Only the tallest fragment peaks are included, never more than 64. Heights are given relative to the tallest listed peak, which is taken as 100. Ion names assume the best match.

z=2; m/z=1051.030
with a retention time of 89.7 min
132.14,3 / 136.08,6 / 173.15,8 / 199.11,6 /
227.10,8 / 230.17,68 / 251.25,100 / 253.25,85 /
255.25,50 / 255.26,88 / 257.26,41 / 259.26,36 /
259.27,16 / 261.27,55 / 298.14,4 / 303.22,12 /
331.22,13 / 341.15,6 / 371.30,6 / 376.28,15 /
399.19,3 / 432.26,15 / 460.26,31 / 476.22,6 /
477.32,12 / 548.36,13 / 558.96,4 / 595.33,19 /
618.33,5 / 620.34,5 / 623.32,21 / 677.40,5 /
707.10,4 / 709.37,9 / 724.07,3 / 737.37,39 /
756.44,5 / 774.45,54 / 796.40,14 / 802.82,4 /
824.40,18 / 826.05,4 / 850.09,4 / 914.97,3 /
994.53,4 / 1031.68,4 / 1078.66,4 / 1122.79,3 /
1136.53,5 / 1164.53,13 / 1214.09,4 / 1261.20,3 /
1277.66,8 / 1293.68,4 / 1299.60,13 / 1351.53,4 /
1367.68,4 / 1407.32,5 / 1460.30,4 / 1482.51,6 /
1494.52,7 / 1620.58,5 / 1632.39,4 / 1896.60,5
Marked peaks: 376.28 y1 | 477.32 y2 | 548.36 y3 | 677.40 y4 | 774.45 y5 | 994.53 y7 | 1277.66 y10 | 331.22 b1 | 460.26 b2 | 623.32 b3 | 737.37 b4 | 824.40 b5 | 1164.53 b9 | 756.44 y5-18 | 303.22 a1 | 432.26 a2 | 595.33 a3 | 709.37 a4 | 796.40 a5 | 298.14 internal-PEA | 341.15 internal-PEGG | 399.19 internal-PEAT | 136.08 Y immonium | 230.17 cleaved tag
Matches:
1. (tmt)-TEYNSPEGGYPEATK(tmt) | almost certain
Modified residues: a TMT 6/10/11-plex tag on the N-terminus and a TMT 6/10/11-plex tag on K15
Chemical formula: C87[13C]8H143N19[15N]2O32
Bond coverage: 12 of 14
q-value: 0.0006
Protein: RNA helicase (MGAL_10B055358, A0A8B6C6W9)
Protein positions: 287-301
Organism: Mytilus galloprovincialis
Measured neutral mass: 2100.045 Da
Order taken from the database: P6-G8

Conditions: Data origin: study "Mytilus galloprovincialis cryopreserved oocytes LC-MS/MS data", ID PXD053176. Sample source (organism): Mytilus galloprovincialis. Conditions of this sample: material: oocytes; multiplexed conditions: seawater control, DMSO 1.5 M, ethylene glycol 1.5 M, each cryoprotectant with flash freezing or monitored slow freezing; fraction: 2. The enzyme used for digestion was trypsin. Instrument of acquisition: LTQ Orbitrap Elite.